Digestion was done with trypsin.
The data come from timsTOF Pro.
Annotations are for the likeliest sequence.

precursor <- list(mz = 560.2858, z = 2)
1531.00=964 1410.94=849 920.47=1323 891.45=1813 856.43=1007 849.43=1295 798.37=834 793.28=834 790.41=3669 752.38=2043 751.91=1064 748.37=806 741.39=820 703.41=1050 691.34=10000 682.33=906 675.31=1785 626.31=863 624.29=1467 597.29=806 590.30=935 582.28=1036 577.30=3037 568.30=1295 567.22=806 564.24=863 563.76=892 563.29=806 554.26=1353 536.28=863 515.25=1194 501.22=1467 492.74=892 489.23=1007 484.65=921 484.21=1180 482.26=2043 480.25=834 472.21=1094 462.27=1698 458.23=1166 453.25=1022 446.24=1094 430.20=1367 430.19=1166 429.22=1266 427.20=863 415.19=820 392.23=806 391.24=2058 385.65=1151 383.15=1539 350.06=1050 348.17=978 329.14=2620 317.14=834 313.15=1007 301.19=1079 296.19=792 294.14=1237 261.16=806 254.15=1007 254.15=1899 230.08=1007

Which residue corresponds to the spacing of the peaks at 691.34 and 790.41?
The spacing comes out at 99.07. That corresponds to valine (V), residue mass 99.07.

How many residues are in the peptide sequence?
It contains 10 residues.

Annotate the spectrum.
391.24,y3 +IMK
462.27,y4 +A
577.30,y5 +D
691.34,y6 +N
790.41,y7 +V
891.45,y8 +T
446.24,y8(2+)
329.14,int(VND)
430.19,int(TVND)

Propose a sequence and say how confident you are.
DLTVNDAIMK - very strong